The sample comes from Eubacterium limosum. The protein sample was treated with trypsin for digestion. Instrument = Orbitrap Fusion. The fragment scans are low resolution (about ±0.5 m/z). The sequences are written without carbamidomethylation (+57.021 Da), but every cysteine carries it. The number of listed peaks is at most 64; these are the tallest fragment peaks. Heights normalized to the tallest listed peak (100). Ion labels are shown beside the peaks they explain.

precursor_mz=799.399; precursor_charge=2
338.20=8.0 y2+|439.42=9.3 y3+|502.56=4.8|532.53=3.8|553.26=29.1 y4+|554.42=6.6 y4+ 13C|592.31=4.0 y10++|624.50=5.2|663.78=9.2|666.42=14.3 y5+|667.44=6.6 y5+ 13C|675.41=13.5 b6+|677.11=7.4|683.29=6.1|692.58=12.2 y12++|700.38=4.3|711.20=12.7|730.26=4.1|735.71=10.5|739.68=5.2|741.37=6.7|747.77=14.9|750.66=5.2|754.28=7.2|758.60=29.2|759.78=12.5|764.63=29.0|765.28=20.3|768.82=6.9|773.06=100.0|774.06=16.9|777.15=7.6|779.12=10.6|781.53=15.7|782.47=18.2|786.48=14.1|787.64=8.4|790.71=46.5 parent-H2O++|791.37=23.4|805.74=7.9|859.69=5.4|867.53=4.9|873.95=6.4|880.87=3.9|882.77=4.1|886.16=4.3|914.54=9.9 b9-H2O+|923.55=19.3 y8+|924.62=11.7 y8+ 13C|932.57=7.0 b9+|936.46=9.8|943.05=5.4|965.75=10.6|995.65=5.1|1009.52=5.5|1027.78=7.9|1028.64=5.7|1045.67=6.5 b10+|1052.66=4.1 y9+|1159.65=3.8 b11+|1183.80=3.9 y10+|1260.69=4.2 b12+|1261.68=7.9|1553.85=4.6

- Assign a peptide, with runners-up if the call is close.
  LTAEMEGSLLNTYR (high)

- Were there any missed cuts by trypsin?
  None were missed.